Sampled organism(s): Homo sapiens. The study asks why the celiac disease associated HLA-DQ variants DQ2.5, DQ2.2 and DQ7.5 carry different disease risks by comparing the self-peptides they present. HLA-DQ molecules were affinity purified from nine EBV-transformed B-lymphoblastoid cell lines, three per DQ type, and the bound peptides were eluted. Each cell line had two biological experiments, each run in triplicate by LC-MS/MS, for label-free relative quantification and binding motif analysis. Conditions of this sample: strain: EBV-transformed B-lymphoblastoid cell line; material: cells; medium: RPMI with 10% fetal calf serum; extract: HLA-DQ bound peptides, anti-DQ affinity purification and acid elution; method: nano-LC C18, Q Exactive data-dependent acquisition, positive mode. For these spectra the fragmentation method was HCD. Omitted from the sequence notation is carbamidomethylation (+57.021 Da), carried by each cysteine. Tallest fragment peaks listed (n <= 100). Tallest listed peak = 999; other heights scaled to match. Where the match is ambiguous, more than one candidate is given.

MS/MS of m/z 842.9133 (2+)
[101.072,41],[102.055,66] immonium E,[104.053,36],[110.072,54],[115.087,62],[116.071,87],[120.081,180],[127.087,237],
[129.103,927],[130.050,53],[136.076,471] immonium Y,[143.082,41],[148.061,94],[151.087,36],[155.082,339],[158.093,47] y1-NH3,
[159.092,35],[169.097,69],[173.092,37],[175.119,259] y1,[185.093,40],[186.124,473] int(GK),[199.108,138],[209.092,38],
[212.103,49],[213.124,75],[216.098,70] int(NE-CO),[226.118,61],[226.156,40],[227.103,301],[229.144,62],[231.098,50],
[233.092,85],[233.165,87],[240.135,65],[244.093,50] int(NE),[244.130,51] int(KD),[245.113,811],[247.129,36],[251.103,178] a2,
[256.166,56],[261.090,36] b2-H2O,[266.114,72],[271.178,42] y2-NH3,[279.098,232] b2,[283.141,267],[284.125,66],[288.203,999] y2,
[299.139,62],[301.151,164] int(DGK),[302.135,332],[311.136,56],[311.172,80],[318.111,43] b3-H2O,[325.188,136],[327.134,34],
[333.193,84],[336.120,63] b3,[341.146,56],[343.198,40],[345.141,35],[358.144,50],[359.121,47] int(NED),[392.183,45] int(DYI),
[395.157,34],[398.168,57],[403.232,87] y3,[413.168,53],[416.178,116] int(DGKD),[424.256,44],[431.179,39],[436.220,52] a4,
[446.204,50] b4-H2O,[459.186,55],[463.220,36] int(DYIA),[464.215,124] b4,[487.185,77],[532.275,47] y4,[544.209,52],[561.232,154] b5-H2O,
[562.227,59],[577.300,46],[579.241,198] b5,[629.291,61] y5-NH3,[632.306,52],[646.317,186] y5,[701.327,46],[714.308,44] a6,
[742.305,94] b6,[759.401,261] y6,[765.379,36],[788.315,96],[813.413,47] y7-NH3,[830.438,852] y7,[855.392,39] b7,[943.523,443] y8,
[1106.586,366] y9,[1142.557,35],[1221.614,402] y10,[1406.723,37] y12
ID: YDGKDYIALNEDLR
P(correct): 0.70
Other contenders: YDGKDYLALNEDLR (0.30)
Precursor neutral mass: 1683.812 Da